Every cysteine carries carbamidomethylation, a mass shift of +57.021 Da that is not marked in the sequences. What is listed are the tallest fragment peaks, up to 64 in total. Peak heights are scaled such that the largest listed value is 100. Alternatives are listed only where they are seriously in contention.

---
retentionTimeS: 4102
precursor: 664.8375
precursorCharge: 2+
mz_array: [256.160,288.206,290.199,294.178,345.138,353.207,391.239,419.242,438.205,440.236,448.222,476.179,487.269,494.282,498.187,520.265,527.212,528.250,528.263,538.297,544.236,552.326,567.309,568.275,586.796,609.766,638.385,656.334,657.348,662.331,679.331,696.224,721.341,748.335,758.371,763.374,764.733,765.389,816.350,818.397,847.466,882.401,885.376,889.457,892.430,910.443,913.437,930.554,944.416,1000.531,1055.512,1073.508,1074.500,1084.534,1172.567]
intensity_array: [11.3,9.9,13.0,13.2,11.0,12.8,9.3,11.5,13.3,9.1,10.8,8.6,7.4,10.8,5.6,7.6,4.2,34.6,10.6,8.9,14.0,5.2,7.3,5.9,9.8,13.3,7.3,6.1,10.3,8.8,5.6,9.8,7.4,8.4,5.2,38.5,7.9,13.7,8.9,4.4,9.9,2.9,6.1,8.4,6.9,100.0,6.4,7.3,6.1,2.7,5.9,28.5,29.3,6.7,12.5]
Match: GVVYFTDQMLR
P(correct): 99%
Modified residues: none
Error: +0.7 ppm
Precursor neutral mass: 1327.660 Da
Stretches of unproven order: G1-V2, Y4-F5, D7-Q8, L10-R11
Peaks accounted for:
  910.443 b8
  763.374 y6
  528.250 y8-H2O²⁺
  1073.508 y8
  1172.567 y9
  419.242 y3
  288.206 y2
  586.796 y9²⁺
  662.331 y5
  476.179 int(TDQM)
  892.430 b8-H2O
  656.334 precursor-NH3²⁺
  1055.512 y8-H2O
  527.212 int(YFTD)

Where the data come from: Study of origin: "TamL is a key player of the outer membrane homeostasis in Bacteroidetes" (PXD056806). Sample species: Flavobacterium johnsoniae. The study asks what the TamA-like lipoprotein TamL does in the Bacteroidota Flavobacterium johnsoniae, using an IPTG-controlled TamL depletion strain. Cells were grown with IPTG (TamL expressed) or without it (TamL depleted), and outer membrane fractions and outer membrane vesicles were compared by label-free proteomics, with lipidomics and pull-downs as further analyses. The sample: medium: CYE medium. Peptides were generated by digestion with trypsin. These spectra were measured on timsTOF Pro.